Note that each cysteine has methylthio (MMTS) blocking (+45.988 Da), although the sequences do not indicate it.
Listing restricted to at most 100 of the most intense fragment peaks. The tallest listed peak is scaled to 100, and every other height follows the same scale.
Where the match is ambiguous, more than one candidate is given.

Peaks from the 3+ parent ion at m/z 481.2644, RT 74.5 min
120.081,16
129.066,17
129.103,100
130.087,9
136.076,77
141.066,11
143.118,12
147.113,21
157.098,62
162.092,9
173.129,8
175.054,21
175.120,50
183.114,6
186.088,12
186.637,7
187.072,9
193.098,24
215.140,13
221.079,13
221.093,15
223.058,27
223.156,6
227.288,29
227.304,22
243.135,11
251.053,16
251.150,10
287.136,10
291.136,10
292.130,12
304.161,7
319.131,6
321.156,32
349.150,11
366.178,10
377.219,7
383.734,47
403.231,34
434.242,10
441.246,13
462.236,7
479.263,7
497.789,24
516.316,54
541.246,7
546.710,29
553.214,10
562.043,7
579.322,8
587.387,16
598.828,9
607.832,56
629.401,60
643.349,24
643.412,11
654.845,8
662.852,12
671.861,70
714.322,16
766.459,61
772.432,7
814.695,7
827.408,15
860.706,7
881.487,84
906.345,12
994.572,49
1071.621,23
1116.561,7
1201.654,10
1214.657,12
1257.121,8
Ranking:
- VGAGYLDHLIVER (confidence 99%)
Elemental formula: C65H104N18O19
Matched intensity: 66%
Bonds covered: 12 of 12
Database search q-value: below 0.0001
Precursor neutral mass: 1440.771 Da
Residues whose order the peaks leave open: none
Interpreted peaks: y1 at 175.120 | y2 at 304.161 | y3 at 403.231 | y4 at 516.316 | y5 at 629.401 | y6 at 766.459 | y6++ at 383.734 | y7 at 881.487 | y7++ at 441.246 | y8 at 994.572 | y8++ at 497.789 | y9++ at 579.322 | y10 at 1214.657 | y10++ at 607.832 | y11++ at 643.349 | y12++ at 671.861 | b2 at 157.098 | y2-NH3 at 287.136 | y10-H2O++ at 598.828 | y12-H2O++ at 662.852 | a2 at 129.103 | int. GA at 129.066 | int. GAG at 186.088 | int. GY-CO at 193.098 | int. GY at 221.093 | int. HL-CO at 223.156 | int. HL at 251.150 | int. AGY at 292.130 | int. GAGY at 349.150 | int. LDH at 366.178 | int. LDHL at 479.263 | imm(Y) at 136.076

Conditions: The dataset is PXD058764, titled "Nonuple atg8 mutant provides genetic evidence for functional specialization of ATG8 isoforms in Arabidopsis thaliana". Species: Arabidopsis thaliana. Conditions of this sample: strain: Col-0; material: seedlings, 7-day-old; extract: streptavidin pull-down of biotinylated proteins, on-bead trypsin digest. Enzyme used for proteolysis: trypsin. For these measurements the instrument was Orbitrap Exploris 480 and fragmentation was done by HCD.